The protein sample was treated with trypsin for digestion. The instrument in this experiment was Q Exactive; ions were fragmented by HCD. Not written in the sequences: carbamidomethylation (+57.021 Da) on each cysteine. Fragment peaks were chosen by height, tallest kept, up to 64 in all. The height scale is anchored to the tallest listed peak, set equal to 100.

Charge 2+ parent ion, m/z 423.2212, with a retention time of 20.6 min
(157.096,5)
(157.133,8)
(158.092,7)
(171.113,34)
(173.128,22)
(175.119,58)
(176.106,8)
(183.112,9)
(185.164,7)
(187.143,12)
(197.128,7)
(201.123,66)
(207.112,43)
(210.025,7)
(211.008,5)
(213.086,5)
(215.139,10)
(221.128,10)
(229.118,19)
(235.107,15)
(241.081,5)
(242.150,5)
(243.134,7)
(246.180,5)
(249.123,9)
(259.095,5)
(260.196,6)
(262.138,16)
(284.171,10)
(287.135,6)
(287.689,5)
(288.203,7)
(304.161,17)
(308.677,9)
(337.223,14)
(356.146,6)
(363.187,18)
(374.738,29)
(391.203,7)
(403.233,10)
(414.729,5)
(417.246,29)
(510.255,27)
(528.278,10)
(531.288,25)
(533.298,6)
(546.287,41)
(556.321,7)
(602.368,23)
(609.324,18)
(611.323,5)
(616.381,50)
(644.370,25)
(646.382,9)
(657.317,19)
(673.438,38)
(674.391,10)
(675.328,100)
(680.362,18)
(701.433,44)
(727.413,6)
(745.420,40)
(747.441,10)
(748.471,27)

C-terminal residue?
Arginine (R)

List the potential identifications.
#1 GLEEIER [99%]

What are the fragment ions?
158.09: y1-NH3+, 171.11: b2+, 175.12: y1+, 287.14: y2-NH3+, 304.16: y2+, 417.25: y3+, 528.28: y4-H2O+, 546.29: y4+, 657.32: y5-H2O+, 675.33: y5+

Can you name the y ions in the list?
y1, y2, y3, y4 and y5.

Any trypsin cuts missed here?
There are none.